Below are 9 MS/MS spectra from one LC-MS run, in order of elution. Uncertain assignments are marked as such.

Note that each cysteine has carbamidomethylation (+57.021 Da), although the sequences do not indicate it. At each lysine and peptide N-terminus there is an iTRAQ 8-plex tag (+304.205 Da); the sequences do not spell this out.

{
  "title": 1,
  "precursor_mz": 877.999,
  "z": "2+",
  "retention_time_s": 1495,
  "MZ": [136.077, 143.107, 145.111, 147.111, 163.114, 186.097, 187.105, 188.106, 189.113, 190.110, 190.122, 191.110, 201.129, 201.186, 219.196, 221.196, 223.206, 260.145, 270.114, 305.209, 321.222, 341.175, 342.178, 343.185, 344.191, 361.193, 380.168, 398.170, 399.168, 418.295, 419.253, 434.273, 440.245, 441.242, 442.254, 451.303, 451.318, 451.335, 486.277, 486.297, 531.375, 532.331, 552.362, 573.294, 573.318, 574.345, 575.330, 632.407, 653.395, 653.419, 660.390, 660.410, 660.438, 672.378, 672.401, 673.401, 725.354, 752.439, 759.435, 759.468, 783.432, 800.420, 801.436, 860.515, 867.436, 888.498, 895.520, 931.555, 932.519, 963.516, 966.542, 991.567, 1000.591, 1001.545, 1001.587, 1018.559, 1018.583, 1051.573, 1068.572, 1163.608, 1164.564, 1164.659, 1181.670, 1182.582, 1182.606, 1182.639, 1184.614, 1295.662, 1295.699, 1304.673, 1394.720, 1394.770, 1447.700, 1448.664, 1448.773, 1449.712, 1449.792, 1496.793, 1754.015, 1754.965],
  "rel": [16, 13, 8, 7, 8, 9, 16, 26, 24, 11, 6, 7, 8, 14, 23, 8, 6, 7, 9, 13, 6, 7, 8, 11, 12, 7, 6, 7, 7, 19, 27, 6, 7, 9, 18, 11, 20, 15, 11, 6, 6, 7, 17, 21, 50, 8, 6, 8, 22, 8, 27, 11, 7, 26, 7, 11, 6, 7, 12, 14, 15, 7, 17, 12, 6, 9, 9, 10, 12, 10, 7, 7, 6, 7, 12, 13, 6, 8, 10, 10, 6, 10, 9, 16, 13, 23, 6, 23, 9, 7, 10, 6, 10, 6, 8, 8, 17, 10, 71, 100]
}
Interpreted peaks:
* 305.209 = cleaved tag
* 418.295 = b1
* 451.318 = y1
* 531.375 = b2
* 660.410 = b3
* 752.439 = y4
* 966.542 = y6
* 1304.673 = b9
Peptide: ILEEVDTAEK
Posterior probability: 90%

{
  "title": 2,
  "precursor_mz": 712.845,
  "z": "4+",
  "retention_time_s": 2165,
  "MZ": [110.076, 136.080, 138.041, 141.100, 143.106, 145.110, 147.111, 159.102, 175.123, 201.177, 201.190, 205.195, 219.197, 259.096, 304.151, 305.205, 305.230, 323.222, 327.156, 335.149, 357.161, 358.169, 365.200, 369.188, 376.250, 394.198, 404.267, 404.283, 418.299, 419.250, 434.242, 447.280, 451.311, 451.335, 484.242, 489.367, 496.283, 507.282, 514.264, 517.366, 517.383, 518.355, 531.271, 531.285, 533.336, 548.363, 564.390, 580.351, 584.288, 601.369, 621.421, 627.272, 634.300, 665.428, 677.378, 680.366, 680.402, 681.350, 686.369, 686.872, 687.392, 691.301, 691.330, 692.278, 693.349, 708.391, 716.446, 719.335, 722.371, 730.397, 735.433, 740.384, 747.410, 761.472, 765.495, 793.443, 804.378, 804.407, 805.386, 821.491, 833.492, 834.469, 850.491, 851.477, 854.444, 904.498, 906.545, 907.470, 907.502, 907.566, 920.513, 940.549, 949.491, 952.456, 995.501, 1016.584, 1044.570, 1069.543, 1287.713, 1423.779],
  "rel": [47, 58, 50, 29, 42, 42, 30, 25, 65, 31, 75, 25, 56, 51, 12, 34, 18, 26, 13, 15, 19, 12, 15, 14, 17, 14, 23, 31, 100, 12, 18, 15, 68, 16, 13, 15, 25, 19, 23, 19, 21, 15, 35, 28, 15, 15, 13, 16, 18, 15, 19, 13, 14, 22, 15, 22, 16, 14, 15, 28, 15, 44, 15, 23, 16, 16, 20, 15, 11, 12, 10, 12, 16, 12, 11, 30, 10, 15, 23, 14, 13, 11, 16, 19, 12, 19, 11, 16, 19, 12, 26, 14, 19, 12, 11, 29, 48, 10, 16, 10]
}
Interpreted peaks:
* 335.149 = y2
* 418.299 = b1
* 489.367 = a2
* 517.366 = b2
* 531.271 = y4
* 677.378 = b10-18^2
* 691.301 = y5
* 804.378 = y6
* 850.491 = b5
* 907.502 = b6
* 949.491 = b15^2
* 1016.584 = a7
* 1044.570 = b7
Peptide: IVFEGGHIVDPDQGEFLCPVCR
Posterior probability: 90%

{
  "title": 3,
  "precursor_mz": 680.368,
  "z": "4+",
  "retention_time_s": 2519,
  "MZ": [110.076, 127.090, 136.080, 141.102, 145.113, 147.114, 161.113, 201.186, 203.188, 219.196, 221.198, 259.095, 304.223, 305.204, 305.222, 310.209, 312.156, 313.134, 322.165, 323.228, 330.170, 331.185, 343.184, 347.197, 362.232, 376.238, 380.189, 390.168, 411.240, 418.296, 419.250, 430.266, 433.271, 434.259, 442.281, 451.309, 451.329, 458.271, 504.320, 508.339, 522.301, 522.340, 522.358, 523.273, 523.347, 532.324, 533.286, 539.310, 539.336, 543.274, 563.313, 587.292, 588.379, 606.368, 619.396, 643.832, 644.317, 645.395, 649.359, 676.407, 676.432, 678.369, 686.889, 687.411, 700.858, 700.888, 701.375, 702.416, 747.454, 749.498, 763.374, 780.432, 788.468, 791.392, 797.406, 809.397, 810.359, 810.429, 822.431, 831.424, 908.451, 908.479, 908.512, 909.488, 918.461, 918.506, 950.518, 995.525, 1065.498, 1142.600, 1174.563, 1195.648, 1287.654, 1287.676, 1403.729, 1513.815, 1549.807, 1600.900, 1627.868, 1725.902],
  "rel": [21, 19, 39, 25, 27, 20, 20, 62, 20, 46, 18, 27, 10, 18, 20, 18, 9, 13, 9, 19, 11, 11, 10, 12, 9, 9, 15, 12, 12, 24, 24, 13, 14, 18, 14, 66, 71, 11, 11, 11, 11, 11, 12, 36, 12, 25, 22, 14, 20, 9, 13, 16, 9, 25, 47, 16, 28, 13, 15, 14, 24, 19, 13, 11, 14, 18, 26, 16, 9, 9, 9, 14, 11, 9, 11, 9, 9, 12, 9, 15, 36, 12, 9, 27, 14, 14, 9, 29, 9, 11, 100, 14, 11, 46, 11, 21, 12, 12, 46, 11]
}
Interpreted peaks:
* 310.209 = y3^2
* 380.189 = int. HEL
* 433.271 = b1
* 522.358 = y2
* 523.273 = b7^2
* 619.396 = y3
* 676.432 = y4
* 678.369 = b4
* 700.888 = b10^2
* 747.454 = y5
* 791.392 = b5-18
* 809.397 = b5
* 908.479 = b6
* 1174.563 = b8
* 1287.676 = b9
* 1513.815 = b11
* 1627.868 = b12
Peptide: QASSMVHELILNVSSAAGPAK
Posterior probability: 99%

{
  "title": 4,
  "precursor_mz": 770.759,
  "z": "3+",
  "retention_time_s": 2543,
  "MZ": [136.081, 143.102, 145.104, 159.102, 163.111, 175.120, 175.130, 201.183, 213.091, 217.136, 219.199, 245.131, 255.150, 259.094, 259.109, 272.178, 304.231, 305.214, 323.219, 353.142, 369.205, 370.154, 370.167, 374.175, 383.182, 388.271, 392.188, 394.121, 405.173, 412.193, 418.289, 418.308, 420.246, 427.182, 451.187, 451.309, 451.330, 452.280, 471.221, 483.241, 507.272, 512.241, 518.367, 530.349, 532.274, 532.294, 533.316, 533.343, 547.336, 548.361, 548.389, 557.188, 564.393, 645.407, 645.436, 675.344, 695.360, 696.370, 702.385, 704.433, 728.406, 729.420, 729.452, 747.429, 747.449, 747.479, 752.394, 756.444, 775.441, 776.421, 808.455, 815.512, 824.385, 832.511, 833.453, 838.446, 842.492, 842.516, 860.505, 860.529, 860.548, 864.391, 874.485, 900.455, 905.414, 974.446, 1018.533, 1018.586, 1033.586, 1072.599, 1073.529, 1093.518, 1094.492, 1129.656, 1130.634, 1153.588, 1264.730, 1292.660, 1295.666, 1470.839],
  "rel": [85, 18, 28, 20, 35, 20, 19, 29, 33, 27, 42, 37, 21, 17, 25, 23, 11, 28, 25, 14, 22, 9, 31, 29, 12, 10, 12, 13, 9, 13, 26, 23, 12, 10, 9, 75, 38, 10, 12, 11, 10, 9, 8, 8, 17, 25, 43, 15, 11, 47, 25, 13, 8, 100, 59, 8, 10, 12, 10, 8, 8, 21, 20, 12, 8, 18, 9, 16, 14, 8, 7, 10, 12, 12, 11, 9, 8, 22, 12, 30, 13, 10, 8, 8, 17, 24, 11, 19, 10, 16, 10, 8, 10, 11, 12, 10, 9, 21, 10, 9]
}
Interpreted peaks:
* 323.219 = y3^2
* 418.289 = b1
* 533.316 = b2
* 548.361 = y2
* 645.436 = y3
* 729.452 = b4-18
* 747.449 = b4
* 756.444 = y4-18
* 842.516 = b5-18
* 860.548 = b5
* 1018.586 = y6
* 1072.599 = b7
* 1129.656 = b8
Peptide: IDITLPDGYPFEPPK
Posterior probability: 99%

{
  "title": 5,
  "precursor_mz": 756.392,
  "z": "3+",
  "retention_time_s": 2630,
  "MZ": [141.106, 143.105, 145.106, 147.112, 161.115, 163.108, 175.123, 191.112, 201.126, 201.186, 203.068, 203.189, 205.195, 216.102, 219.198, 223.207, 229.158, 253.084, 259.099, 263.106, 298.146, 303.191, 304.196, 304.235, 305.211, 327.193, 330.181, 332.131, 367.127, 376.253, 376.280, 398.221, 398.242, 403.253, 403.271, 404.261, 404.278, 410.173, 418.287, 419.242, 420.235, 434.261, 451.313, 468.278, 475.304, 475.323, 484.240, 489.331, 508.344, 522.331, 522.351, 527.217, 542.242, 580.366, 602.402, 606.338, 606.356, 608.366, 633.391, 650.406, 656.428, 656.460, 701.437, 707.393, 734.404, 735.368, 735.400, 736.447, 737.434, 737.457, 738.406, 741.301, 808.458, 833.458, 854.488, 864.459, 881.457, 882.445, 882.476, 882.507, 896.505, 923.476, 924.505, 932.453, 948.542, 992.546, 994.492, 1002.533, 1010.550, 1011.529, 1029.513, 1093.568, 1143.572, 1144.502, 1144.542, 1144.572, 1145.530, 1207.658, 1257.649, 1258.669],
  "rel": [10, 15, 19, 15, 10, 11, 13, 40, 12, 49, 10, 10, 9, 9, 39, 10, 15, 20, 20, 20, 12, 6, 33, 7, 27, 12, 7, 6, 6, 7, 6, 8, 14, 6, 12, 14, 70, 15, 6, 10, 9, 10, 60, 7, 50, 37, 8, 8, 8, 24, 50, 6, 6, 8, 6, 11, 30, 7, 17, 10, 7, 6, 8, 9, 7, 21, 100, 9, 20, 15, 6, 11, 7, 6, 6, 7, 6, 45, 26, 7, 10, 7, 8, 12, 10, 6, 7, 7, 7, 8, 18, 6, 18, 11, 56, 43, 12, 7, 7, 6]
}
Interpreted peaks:
* 305.211 = cleaved tag
* 376.280 = a1
* 404.278 = b1
* 410.173 = int. FFD
* 451.313 = y1
* 475.323 = b2
* 522.351 = y2
* 606.356 = b3
* 633.391 = y3-17
* 650.406 = y3
* 735.400 = b4
* 737.457 = y4
* 864.459 = b5-18
* 882.476 = b5
* 932.453 = y14^2
* 992.546 = y7-18
* 1010.550 = y7
* 1011.529 = b6-18
* 1144.572 = b7
* 1257.649 = b8
Peptide: VAMEFFDLSDASQAK
Posterior probability: 99%

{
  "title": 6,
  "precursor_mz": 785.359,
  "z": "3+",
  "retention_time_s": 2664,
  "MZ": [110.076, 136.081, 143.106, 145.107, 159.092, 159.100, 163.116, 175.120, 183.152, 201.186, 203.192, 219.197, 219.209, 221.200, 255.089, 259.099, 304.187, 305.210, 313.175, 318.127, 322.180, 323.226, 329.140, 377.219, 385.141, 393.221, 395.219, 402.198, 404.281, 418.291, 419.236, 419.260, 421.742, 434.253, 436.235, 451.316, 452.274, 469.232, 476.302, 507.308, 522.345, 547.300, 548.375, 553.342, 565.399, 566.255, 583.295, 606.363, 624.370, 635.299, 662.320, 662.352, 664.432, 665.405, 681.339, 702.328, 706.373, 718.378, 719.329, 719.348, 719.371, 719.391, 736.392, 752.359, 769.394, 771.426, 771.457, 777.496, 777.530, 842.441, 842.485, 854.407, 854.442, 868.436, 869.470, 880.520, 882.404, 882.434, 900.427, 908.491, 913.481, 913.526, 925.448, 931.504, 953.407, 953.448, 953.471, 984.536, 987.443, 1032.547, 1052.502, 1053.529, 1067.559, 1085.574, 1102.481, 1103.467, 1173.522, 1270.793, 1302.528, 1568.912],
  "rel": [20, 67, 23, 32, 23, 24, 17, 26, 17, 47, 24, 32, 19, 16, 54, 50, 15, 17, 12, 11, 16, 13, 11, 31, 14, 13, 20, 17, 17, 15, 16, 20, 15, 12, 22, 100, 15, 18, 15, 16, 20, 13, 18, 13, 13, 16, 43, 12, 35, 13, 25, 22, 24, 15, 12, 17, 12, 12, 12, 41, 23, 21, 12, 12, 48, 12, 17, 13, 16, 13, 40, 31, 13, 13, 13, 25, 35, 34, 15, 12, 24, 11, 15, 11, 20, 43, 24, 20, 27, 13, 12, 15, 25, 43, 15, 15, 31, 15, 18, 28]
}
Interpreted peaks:
* 159.092 = imm(W)
* 175.120 = y1
* 419.260 = b1
* 436.235 = y3
* 583.295 = y4
* 662.352 = b3
* 719.371 = b4
* 752.359 = y5-17
* 769.394 = y5
* 854.442 = a5
* 882.434 = b5
* 900.427 = y6
* 953.471 = b6
* 987.443 = y7
* 1102.481 = y8
* 1173.522 = y9
Peptide: NQDGYAVEADSMWFFNR
Posterior probability: 99%

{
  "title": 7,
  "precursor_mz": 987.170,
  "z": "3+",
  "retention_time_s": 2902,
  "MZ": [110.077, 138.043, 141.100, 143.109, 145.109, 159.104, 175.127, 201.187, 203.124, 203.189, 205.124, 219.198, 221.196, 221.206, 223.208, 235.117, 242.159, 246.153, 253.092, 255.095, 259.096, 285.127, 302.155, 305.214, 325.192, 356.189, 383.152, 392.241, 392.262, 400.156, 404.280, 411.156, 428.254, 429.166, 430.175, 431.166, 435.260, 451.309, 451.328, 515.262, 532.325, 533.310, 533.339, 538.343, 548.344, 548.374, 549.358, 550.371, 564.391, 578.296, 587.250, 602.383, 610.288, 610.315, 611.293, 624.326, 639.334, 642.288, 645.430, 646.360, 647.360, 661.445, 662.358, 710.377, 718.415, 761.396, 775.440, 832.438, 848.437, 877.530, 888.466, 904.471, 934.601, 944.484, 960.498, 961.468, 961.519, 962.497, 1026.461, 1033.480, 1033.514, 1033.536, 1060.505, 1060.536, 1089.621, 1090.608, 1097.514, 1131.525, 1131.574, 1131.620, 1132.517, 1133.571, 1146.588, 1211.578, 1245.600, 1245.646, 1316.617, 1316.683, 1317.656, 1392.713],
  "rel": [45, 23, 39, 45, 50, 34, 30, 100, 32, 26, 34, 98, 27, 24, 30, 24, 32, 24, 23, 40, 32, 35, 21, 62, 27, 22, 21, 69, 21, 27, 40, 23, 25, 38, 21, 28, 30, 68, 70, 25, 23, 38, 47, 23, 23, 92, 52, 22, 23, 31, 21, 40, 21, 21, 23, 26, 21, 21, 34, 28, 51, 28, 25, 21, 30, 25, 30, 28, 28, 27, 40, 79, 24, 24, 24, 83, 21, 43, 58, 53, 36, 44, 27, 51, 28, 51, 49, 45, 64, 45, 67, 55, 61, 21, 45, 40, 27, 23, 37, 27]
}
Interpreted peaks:
* 246.153 = y2
* 305.214 = cleaved tag
* 404.280 = b1
* 639.334 = y5
* 647.360 = b3
* 710.377 = y6
* 761.396 = y7-64
* 775.440 = b4
* 904.471 = b5
* 1026.461 = y9
* 1033.514 = y10-64
* 1097.514 = y10
* 1131.574 = b8
* 1146.588 = y11-64
* 1245.646 = b9
* 1392.713 = b10
Peptide: VENQEGVANFDEILANSDAFM[+15.9949]VAR
Posterior probability: 90%

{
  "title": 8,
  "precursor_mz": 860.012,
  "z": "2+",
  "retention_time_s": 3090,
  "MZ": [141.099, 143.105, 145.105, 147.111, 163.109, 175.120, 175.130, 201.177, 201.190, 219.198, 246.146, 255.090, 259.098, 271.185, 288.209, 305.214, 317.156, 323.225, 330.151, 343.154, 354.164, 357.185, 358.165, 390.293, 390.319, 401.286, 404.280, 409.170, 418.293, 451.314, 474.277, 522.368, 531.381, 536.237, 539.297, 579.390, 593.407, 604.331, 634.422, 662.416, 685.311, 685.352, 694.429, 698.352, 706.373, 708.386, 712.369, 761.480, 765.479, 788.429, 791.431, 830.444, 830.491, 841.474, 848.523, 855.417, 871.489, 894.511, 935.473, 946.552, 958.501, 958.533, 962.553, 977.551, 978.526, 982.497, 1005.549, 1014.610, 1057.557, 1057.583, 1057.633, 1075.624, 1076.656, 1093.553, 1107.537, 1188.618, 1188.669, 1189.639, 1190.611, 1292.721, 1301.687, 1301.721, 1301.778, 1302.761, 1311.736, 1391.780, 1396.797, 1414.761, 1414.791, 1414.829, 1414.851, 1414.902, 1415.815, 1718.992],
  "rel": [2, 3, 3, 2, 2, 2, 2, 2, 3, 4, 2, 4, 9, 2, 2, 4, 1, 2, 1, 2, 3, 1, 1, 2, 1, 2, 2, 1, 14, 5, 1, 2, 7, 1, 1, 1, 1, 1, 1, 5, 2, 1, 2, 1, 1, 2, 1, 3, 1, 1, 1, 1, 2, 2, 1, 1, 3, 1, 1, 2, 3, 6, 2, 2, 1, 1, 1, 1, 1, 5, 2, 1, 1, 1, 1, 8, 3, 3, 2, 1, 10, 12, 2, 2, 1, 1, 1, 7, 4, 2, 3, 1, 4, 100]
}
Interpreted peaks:
* 175.120 = y1
* 390.293 = a1
* 401.286 = y3
* 418.293 = b1
* 531.381 = b2
* 634.422 = a3
* 662.416 = b3
* 761.480 = b4
* 830.491 = b5-18
* 848.523 = b5
* 871.489 = y8
* 958.533 = y9
* 962.553 = b7
* 1057.583 = y10
* 1057.633 = b8-18
* 1075.624 = b8
* 1188.618 = y11
* 1301.687 = b10-17
* 1301.721 = y12
* 1414.791 = b11-17
* 1718.992 = p
Peptide: IIMVSGGINEILR
Posterior probability: 99%

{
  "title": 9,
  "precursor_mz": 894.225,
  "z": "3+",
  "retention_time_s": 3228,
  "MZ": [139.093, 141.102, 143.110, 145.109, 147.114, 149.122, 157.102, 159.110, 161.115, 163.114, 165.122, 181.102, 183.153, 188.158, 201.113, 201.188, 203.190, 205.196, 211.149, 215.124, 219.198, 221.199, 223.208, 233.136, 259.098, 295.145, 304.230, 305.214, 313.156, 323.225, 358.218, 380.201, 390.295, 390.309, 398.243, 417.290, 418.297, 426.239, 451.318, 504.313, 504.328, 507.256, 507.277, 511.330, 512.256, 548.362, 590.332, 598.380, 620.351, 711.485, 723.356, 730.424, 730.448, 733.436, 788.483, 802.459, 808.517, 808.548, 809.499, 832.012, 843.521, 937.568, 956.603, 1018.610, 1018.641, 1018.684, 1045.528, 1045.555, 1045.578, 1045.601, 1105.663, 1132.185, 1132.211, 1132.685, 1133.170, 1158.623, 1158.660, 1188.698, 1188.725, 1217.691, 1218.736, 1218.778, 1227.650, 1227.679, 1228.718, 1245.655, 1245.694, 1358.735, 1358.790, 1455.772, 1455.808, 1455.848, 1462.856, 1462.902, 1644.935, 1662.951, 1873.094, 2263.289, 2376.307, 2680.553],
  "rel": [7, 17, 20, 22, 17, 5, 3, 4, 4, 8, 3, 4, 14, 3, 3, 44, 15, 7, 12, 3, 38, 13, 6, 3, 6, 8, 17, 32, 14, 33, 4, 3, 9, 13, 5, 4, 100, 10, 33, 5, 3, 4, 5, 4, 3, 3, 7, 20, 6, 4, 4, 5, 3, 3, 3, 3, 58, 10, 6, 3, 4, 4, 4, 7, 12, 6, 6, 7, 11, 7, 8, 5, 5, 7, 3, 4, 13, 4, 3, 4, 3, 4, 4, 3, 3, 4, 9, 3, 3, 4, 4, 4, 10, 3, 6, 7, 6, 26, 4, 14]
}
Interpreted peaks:
* 305.214 = cleaved tag
* 418.297 = b1
* 451.318 = y1
* 788.483 = b11^2
* 937.568 = b14^2
* 1018.641 = b6
* 1045.601 = y16-17^2
* 1105.663 = y7
Peptide: LRLSFPAIPIYARAQDLK
Posterior probability: 55%
Alternatives: IPAKTTTQLATRLQPK isolated at M+1 (prob. 10%); none of these (prob. 35%)

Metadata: The biological source of the sample is Arachis hypogaea. Conditions of this sample: run type: fraction series; material: shell; extract: high-pH reversed-phase peptide fraction; itraq channels: mixed treatment conditions. Peptides were generated by digestion with trypsin. Instrument = TripleTOF 5600.